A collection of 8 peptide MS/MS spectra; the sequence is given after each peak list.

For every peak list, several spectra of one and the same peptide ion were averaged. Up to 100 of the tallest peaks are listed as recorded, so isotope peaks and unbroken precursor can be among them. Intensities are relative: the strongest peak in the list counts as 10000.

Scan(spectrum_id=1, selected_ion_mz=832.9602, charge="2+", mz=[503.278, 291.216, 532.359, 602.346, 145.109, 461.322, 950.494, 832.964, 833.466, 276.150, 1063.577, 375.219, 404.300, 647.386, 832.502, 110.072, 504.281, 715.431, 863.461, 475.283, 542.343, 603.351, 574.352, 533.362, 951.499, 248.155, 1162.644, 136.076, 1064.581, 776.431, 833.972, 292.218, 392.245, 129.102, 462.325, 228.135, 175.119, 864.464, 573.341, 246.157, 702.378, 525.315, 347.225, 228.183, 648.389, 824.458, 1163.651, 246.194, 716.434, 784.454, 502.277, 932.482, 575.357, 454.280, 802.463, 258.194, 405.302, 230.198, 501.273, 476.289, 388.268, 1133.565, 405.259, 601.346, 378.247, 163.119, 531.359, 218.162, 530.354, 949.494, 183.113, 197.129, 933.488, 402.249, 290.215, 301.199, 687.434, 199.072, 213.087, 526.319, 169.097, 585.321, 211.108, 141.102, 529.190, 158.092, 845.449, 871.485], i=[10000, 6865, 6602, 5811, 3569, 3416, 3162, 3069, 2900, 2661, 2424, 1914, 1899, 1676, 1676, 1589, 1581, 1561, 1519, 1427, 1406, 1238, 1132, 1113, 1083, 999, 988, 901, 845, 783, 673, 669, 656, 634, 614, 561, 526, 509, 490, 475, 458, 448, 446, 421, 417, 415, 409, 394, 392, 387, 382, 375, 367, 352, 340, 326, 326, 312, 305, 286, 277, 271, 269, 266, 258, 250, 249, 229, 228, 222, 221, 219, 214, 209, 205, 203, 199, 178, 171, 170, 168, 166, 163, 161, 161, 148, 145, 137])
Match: (itraq4)-MVQVLSSEDAGLK(itraq4) 99%
Bonds covered: 12 of 12
Peak annotations: 291.216 (y1), 404.300 (y2), 461.322 (y3), 532.359 (y4), 647.386 (y5), 776.431 (y6), 863.461 (y7), 950.494 (y8), 1063.577 (y9), 1162.644 (y10), 276.150 (b1), 375.219 (b2), 503.278 (b3), 602.346 (b4), 715.431 (b5), 802.463 (b6), 1133.565 (b9), 845.449 (y7-H2O), 932.482 (y8-H2O), 585.321 (b4-NH3), 784.454 (b6-H2O), 871.485 (b7-H2O), 248.155 (a1), 347.225 (a2), 475.283 (a3), 574.352 (a4), 687.434 (a5), 832.964 (precursor²⁺), 228.135 (internal-VQ), 145.109 (tag ion), 292.218 (y1 M+1), 405.302 (y2 M+1), 462.325 (y3 M+1), 476.289 (a3 M+1), 504.281 (b3 M+1), 533.362 (y4 M+1), 575.357 (a4 M+1), 603.351 (b4 M+1), 648.389 (y5 M+1), 716.434 (b5 M+1), 833.466 (precursor²⁺ M+1), 833.972 (precursor²⁺ M+2), 864.464 (y7 M+1), 933.488 (y8-H2O M+1), 951.499 (y8 M+1), 1064.581 (y9 M+1), 1163.651 (y10 M+1)

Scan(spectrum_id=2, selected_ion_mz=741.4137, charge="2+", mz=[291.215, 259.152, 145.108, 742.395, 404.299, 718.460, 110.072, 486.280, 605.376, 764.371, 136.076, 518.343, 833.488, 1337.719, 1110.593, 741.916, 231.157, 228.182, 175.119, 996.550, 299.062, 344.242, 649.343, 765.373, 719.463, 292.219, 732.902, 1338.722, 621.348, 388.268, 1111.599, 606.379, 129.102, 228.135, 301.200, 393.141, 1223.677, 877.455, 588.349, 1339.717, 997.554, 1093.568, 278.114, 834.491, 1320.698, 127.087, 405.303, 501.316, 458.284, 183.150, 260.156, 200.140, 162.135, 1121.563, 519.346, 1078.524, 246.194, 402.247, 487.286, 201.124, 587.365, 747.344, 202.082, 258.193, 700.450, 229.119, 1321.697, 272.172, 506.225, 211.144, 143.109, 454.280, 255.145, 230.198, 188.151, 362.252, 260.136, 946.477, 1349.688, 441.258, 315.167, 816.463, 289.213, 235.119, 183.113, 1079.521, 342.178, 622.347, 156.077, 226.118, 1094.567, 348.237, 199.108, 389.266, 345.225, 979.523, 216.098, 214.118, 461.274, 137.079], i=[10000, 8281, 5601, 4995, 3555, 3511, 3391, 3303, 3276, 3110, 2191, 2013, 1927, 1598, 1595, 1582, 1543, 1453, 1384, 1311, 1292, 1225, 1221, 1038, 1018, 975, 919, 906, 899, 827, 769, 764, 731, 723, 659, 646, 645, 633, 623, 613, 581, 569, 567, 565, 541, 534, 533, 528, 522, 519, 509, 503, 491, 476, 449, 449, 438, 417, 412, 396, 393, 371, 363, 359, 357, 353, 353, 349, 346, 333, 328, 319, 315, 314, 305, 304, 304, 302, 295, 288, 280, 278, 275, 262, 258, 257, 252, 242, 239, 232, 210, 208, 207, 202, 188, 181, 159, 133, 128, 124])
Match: (itraq4)-NINYDLSNLK(itraq4) 99%
Bonds covered: 9 of 9
Peak annotations: 291.215 (y1), 404.299 (y2), 518.343 (y3), 605.376 (y4), 718.460 (y5), 833.488 (y6), 996.550 (y7), 1110.593 (y8), 1223.677 (y9), 259.152 (b1), 486.280 (b3), 649.343 (b4), 764.371 (b5), 877.455 (b6), 1078.524 (b8), 501.316 (y3-NH3), 587.365 (y4-H2O), 588.349 (y4-NH3), 700.450 (y5-H2O), 816.463 (y6-NH3), 979.523 (y7-NH3), 1093.568 (y8-NH3), 747.344 (b5-NH3), 946.477 (b7-H2O), 231.157 (a1), 344.242 (a2), 458.284 (a3), 621.348 (a4), 732.902 (precursor-NH3²⁺), 183.113 (internal-LS-H2O), 200.140 (internal-IN-CO), 201.124 (internal-LS), 202.082 (internal-SN), 228.135 (internal-IN), 229.119 (internal-DL), 278.114 (internal-NY), 315.167 (internal-LSN), 393.141 (internal-NYD), 506.225 (internal-INYD), 136.076 (imm(Y)), 145.108 (tag ion), 137.079 (imm(Y) M+1), 260.156 (b1 M+1), 292.219 (y1 M+1), 405.303 (y2 M+1), 487.286 (b3 M+1), 519.346 (y3 M+1), 606.379 (y4 M+1), 622.347 (a4 M+1), 719.463 (y5 M+1), 765.373 (b5 M+1), 834.491 (y6 M+1), 997.554 (y7 M+1), 1079.521 (b8 M+1), 1094.567 (y8-NH3 M+1), 1111.599 (y8 M+1)

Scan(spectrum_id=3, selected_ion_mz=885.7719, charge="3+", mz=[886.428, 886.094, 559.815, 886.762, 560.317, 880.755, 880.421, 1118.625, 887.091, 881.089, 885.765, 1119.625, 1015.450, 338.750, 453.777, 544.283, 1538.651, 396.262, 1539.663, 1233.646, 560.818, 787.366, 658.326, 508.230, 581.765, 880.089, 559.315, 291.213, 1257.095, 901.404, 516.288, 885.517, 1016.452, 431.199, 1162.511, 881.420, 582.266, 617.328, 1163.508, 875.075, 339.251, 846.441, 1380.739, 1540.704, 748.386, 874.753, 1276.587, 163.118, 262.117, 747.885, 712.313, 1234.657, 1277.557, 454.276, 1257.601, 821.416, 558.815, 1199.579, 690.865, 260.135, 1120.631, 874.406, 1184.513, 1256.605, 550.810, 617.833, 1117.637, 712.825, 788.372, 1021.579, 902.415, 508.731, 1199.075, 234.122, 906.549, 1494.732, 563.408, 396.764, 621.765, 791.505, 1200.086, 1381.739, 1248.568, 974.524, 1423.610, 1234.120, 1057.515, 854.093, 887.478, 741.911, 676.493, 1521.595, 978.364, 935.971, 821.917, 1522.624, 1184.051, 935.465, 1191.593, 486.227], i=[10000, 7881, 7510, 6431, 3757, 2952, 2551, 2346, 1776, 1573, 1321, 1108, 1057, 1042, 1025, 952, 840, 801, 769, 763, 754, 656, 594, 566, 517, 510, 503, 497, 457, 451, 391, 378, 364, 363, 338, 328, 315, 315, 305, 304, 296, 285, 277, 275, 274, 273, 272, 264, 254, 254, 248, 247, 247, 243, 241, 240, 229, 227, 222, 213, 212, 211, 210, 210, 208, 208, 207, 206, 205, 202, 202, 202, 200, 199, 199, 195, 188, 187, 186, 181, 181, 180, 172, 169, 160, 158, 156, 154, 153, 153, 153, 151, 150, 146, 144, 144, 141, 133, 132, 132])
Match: (itraq4)-NGNINENNFNFDPDDDLK(itraq4)K(itraq4) 99%
Bonds covered: 13 of 18
Peak annotations: 291.213 (y1), 563.408 (y2), 676.493 (y3), 338.750 (y3²⁺), 396.262 (y4²⁺), 906.549 (y5), 453.777 (y5²⁺), 1021.579 (y6), 1118.625 (y7), 559.815 (y7²⁺), 1233.646 (y8), 617.328 (y8²⁺), 1380.739 (y9), 690.865 (y9²⁺), 747.885 (y10²⁺), 821.416 (y11²⁺), 935.465 (y13²⁺), 1199.075 (y18²⁺), 550.810 (y7-H2O²⁺), 880.089 (precursor-NH3³⁺), 885.765 (precursor³⁺), 234.122 (internal-NF-CO), 262.117 (internal-NF), 339.251 (y3²⁺ M+1), 396.764 (y4²⁺ M+1), 454.276 (y5²⁺ M+1), 560.317 (y7²⁺ M+1), 560.818 (y7²⁺ M+2), 617.833 (y8²⁺ M+1), 748.386 (y10²⁺ M+1), 821.917 (y11²⁺ M+1), 935.971 (y13²⁺ M+1), 1119.625 (y7 M+1), 1120.631 (y7 M+2), 1199.579 (y18²⁺ M+1), 1200.086 (y18²⁺ M+2), 1234.657 (y8 M+1), 1381.739 (y9 M+1)

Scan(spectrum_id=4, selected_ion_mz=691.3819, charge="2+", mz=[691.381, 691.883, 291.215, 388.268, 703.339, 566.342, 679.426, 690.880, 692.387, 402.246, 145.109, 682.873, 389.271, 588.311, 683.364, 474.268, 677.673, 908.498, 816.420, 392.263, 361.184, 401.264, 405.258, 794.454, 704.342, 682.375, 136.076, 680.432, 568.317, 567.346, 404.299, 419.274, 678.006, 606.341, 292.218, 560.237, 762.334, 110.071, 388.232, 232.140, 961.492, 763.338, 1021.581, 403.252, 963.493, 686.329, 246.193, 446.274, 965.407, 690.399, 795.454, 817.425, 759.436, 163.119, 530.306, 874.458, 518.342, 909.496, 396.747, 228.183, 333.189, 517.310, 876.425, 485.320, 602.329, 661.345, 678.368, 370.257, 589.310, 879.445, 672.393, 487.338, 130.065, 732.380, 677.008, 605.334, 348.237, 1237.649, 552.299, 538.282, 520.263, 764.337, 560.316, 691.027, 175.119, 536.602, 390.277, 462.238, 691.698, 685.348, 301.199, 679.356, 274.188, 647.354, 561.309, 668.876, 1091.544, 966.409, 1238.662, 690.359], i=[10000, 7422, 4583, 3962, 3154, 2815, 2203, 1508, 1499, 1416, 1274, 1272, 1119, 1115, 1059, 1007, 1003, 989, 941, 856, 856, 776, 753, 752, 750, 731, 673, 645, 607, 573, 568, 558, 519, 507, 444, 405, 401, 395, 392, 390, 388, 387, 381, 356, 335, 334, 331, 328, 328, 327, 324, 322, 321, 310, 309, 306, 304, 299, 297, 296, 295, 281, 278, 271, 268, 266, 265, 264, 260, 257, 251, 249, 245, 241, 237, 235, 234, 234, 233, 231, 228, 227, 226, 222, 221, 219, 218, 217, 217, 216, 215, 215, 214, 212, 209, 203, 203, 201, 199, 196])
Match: (itraq4)-SELNDIFQK(itraq4) 99%
Bonds covered: 8 of 8
Peak annotations: 291.215 (y1), 419.274 (y2), 566.342 (y3), 679.426 (y4), 794.454 (y5), 908.498 (y6), 1021.581 (y7), 232.140 (b1), 361.184 (b2), 474.268 (b3), 588.311 (b4), 703.339 (b5), 816.420 (b6), 963.493 (b7), 1091.544 (b8), 274.188 (y1-NH3), 401.264 (y2-H2O), 402.246 (y2-NH3), 333.189 (a2), 446.274 (a3), 560.316 (a4), 682.375 (precursor-H2O²⁺), 682.873 (precursor-NH3²⁺), 691.381 (precursor²⁺), 145.109 (tag ion), 292.218 (y1 M+1), 403.252 (y2-NH3 M+1), 567.346 (y3 M+1), 589.310 (b4 M+1), 680.432 (y4 M+1), 683.364 (precursor-NH3²⁺ M+1), 691.883 (precursor²⁺ M+1), 692.387 (precursor²⁺ M+2), 704.342 (b5 M+1), 795.454 (y5 M+1), 817.425 (b6 M+1), 909.496 (y6 M+1)

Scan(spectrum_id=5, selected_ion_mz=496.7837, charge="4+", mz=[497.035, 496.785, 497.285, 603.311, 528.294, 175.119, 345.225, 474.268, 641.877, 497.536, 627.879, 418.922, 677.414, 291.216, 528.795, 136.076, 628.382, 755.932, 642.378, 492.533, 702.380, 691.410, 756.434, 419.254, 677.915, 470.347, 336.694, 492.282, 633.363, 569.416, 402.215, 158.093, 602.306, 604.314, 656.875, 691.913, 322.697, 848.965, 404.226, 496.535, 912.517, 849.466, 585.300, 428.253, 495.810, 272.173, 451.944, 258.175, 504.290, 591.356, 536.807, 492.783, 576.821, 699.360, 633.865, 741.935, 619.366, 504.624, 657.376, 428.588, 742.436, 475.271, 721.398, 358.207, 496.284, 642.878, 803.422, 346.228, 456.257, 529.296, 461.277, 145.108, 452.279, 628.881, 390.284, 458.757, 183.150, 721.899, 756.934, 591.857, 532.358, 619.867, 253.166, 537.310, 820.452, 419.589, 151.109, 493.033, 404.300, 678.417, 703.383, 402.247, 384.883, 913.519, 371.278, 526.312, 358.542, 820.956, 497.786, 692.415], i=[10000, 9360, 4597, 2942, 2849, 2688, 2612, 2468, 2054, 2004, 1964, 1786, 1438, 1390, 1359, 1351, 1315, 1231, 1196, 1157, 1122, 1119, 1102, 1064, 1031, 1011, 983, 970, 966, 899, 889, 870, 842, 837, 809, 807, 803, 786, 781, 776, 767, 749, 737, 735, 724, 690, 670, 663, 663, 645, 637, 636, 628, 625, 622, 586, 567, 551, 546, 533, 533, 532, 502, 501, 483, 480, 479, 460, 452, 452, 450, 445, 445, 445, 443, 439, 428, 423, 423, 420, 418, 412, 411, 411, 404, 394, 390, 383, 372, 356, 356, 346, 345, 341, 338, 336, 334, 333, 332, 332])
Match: (itraq4)-RLEEMLRPLVEEGLR 99%
Bonds covered: 12 of 14
Peak annotations: 175.119 (y1), 345.225 (y3), 474.268 (y4), 603.311 (y5), 702.380 (y6), 912.517 (y8), 591.356 (y10²⁺), 656.875 (y11²⁺), 721.398 (y12²⁺), 151.109 (b1²⁺), 272.173 (b3²⁺), 336.694 (b4²⁺), 803.422 (b5), 402.215 (b5²⁺), 458.757 (b6²⁺), 536.807 (b7²⁺), 358.207 (b7³⁺), 641.877 (b9²⁺), 428.253 (b9³⁺), 691.410 (b10²⁺), 461.277 (b10³⁺), 755.932 (b11²⁺), 504.290 (b11³⁺), 820.452 (b12²⁺), 848.965 (b13²⁺), 158.093 (y1-NH3), 456.257 (y4-H2O), 585.300 (y5-H2O), 526.312 (b3-NH3), 528.294 (b7-NH3²⁺), 576.821 (b8-NH3²⁺), 633.363 (b9-NH3²⁺), 492.282 (precursor-H2O⁴⁺), 492.533 (precursor-NH3⁴⁺), 496.785 (precursor⁴⁺), 145.108 (tag ion), 346.228 (y3 M+1), 358.542 (b7³⁺ M+1), 428.588 (b9³⁺ M+1), 475.271 (y4 M+1), 492.783 (precursor-NH3⁴⁺ M+1), 493.033 (precursor-NH3⁴⁺ M+2), 497.035 (precursor⁴⁺ M+1), 497.285 (precursor⁴⁺ M+2), 497.536 (precursor⁴⁺ M+3), 504.624 (b11³⁺ M+1), 528.795 (b7-NH3²⁺ M+1), 529.296 (b7-NH3²⁺ M+2), 537.310 (b7²⁺ M+1), 591.857 (y10²⁺ M+1), 604.314 (y5 M+1), 633.865 (b9-NH3²⁺ M+1), 642.378 (b9²⁺ M+1), 642.878 (b9²⁺ M+2), 657.376 (y11²⁺ M+1), 691.913 (b10²⁺ M+1), 692.415 (b10²⁺ M+2), 703.383 (y6 M+1), 721.899 (y12²⁺ M+1), 756.434 (b11²⁺ M+1), 756.934 (b11²⁺ M+2), 820.956 (b12²⁺ M+1), 849.466 (b13²⁺ M+1), 913.519 (y8 M+1)

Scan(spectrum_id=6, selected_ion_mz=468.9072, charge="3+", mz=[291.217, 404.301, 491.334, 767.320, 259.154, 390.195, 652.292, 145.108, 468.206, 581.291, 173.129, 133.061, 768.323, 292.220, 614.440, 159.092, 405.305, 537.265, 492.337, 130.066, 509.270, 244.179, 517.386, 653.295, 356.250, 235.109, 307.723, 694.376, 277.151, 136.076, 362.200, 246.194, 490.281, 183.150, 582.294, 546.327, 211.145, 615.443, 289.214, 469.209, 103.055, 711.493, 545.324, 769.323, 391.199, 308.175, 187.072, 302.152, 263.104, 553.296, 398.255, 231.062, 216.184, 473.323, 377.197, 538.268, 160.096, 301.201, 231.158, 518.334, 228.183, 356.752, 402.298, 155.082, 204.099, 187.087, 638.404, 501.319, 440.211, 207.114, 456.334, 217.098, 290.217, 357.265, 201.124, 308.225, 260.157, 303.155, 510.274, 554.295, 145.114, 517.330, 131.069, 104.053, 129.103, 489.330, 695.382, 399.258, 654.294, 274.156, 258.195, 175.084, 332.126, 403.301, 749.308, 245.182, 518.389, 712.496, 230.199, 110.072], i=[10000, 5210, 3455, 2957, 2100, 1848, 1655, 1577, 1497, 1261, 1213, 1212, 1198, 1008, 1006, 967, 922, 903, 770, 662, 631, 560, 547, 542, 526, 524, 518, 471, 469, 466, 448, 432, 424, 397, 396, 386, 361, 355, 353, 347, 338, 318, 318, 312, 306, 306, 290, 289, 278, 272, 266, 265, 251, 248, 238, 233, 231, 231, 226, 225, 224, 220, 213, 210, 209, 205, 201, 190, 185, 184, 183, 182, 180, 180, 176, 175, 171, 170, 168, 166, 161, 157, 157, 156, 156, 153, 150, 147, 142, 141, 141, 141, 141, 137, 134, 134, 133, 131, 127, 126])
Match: (itraq4)-NMFDDFSLK(itraq4) 99%
Bonds covered: 8 of 8
Peak annotations: 291.217 (y1), 404.301 (y2), 491.334 (y3), 638.404 (y4), 259.154 (b1), 390.195 (b2), 537.265 (b3), 652.292 (b4), 767.320 (b5), 473.323 (y3-H2O), 749.308 (b5-H2O), 231.158 (a1), 362.200 (a2), 509.270 (a3), 173.129 (internal-SL-CO), 201.124 (internal-SL), 207.114 (internal-FS-CO), 217.098 (internal-FS-H2O), 231.062 (internal-DD), 235.109 (internal-FS), 263.104 (internal-FD), 104.053 (imm(M)), 145.108 (tag ion), 260.157 (b1 M+1), 292.220 (y1 M+1), 391.199 (b2 M+1), 405.305 (y2 M+1), 492.337 (y3 M+1), 510.274 (a3 M+1), 538.268 (b3 M+1), 653.295 (b4 M+1), 654.294 (b4 M+2), 768.323 (b5 M+1), 769.323 (b5 M+2)

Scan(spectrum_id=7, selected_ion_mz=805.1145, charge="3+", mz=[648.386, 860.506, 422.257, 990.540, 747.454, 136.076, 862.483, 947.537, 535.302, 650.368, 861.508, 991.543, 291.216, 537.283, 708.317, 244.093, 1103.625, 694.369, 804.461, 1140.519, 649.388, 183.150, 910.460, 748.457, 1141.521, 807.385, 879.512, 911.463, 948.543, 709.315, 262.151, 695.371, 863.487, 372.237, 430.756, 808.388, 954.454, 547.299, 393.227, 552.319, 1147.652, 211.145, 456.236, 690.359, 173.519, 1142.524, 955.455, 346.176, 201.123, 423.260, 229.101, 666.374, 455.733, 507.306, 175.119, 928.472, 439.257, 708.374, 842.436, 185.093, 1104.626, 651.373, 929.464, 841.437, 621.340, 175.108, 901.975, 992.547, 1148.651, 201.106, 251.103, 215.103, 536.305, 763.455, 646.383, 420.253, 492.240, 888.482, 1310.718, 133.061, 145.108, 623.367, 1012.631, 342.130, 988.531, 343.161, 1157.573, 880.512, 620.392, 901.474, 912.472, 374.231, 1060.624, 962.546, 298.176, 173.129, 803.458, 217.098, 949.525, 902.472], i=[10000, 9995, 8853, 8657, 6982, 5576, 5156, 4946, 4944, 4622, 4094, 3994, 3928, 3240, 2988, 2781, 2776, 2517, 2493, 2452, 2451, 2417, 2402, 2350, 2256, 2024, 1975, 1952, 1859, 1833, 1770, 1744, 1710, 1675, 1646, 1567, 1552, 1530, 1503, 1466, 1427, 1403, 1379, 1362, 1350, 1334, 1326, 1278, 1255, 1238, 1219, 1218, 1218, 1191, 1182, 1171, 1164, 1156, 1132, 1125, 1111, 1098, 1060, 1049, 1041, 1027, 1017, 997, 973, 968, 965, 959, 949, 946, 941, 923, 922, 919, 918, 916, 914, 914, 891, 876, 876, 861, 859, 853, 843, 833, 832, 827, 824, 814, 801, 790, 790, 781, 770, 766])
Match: (itraq4)-NLYLVDQIYSLSPILDMK(itraq4) 99%
Bonds covered: 16 of 17
Peak annotations: 291.216 (y1), 422.257 (y2), 537.283 (y3), 650.368 (y4), 763.455 (y5), 860.506 (y6), 430.756 (y6²⁺), 947.537 (y7), 1060.624 (y8), 1147.652 (y9), 1310.718 (y10), 372.237 (b2), 535.302 (b3), 648.386 (b4), 747.454 (b5), 862.483 (b6), 990.540 (b7), 1103.625 (b8), 507.306 (a3), 620.392 (a4), 962.546 (a7), 173.129 (internal-SL-CO), 183.150 (internal-PI-CO), 185.093 (internal-SP), 201.123 (internal-SL), 211.145 (internal-PI), 215.103 (internal-VD), 244.093 (internal-DQ), 251.103 (internal-YS), 298.176 (internal-LSP), 343.161 (internal-VDQ), 439.257 (internal-PILD), 492.240 (internal-QIYS), 136.076 (imm(Y)), 145.108 (tag ion), 423.260 (y2 M+1), 536.305 (b3 M+1), 649.388 (b4 M+1), 651.373 (y4 M+1), 748.457 (b5 M+1), 861.508 (y6 M+1), 863.487 (b6 M+1), 948.543 (y7 M+1), 991.543 (b7 M+1), 992.547 (b7 M+2), 1104.626 (b8 M+1), 1148.651 (y9 M+1)

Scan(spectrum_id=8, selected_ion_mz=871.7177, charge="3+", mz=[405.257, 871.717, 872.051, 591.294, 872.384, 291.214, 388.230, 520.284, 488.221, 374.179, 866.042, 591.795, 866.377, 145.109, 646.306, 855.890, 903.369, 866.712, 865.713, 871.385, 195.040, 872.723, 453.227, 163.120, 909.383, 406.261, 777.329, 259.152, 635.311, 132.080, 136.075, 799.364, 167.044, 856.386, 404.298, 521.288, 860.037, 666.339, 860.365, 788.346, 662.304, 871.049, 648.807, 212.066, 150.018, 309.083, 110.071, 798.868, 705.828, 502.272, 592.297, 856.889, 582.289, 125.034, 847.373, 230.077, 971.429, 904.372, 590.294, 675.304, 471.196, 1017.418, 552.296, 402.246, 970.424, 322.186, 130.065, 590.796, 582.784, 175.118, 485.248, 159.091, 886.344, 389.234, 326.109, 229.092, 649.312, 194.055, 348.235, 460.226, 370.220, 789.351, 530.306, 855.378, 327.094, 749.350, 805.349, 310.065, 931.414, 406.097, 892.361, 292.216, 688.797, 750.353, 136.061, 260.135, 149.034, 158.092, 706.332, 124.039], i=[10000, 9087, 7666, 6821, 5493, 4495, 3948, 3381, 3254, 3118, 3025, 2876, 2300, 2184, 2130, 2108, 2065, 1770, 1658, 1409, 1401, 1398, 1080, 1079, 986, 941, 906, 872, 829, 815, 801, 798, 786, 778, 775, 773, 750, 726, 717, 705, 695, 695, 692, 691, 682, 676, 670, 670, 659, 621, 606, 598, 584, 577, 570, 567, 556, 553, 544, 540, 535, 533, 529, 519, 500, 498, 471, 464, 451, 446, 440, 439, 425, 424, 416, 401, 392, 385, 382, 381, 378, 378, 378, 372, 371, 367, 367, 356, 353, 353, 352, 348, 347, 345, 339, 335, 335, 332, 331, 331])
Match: (itraq4)-NDNWNDNWNDK(itraq4)C(cam)NDDNK(itraq4) 99%
Bonds covered: 16 of 16
Peak annotations: 291.214 (y1), 405.257 (y2), 520.284 (y3), 635.311 (y4), 749.350 (y5), 909.383 (y6), 591.294 (y7²⁺), 648.807 (y8²⁺), 705.828 (y9²⁺), 798.868 (y10²⁺), 855.890 (y11²⁺), 970.424 (y13²⁺), 259.152 (b1), 374.179 (b2), 488.221 (b3), 788.346 (b5), 903.369 (b6), 1017.418 (b7), 388.230 (y2-NH3), 502.272 (y3-H2O), 892.361 (y6-NH3), 582.289 (y7-H2O²⁺), 847.373 (y11-NH3²⁺), 471.196 (b3-NH3), 886.344 (b6-NH3), 460.226 (a3), 865.713 (precursor-H2O³⁺), 866.042 (precursor-NH3³⁺), 871.717 (precursor³⁺), 230.077 (internal-DN), 662.304 (internal-NDK(itraq4)C(cam)), 159.091 (imm(W)), 145.109 (tag ion), 292.216 (y1 M+1), 389.234 (y2-NH3 M+1), 406.261 (y2 M+1), 521.288 (y3 M+1), 582.784 (y7-H2O²⁺ M+1), 591.795 (y7²⁺ M+1), 592.297 (y7²⁺ M+2), 649.312 (y8²⁺ M+1), 706.332 (y9²⁺ M+1), 750.353 (y5 M+1), 789.351 (b5 M+1), 799.364 (y10²⁺ M+1), 856.386 (y11²⁺ M+1), 856.889 (y11²⁺ M+2), 866.377 (precursor-NH3³⁺ M+1), 866.712 (precursor-NH3³⁺ M+2), 872.051 (precursor³⁺ M+1), 872.384 (precursor³⁺ M+2), 872.723 (precursor³⁺ M+3), 904.372 (b6 M+1)

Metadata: The sample derives from Plasmodium falciparum. Fragmentation method: HCD.